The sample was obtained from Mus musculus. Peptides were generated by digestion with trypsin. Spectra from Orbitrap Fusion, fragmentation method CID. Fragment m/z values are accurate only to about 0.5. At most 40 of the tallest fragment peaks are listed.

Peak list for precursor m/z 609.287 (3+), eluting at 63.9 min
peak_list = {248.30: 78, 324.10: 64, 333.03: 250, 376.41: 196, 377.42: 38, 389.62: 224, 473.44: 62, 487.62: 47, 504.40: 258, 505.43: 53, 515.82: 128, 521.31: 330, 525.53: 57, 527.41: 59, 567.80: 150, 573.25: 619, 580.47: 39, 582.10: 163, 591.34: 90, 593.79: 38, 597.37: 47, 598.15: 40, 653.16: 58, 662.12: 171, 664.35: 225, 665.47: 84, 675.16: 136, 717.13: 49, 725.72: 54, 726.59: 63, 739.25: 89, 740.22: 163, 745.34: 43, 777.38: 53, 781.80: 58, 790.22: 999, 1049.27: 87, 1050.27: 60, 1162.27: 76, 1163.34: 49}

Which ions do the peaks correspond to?
b2 (248.30) | y3++ (333.03) | y1 (376.41) | y1 M+1 (377.42) | y4++ (389.62) | y2 (504.40) | y2 M+1 (505.43) | y11-H2O+++ or y11-NH3+++ (521.31) | b9++ (525.53) | y12+++ (580.47) | b10++ (582.10) | b11++ (662.12) | y3 (664.35) | y3 M+1 (665.47) | y9++ (675.16) | b12++ (725.72) | y10++ (739.25) | y4 (777.38) | y11++ (790.22) | b9 (1049.27) | b9 M+1 (1050.27)

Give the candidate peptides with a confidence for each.
SC[Carbamidomethyl]TEETHGFIC[Carbamidomethyl]QK[TMT6plex]
Certainty: 0.99

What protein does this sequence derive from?
C-type mannose receptor 2 (Mrc2, Q64449), residues 1096 to 1108.

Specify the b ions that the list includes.
b2, b9, b10, b11 and b12.